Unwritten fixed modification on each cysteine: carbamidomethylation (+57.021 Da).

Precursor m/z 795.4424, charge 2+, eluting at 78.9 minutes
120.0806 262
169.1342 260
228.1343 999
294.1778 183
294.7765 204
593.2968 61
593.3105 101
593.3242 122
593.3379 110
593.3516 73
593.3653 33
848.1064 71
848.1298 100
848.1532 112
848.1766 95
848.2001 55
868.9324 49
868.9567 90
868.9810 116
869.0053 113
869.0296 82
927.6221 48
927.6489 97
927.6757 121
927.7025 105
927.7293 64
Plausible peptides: {"AGVLMGGGIAAVLGEFK": "60%"}
Observed mass: 1588.870 Da
Annotated peaks:
228.13  b3
120.08  F immonium
294.18  y2
593.32  y5

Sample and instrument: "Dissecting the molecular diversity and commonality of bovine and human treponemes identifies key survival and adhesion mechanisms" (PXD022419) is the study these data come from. The sample: material: cell pellet. The peptides result from digestion with trypsin. Run on Q Exactive.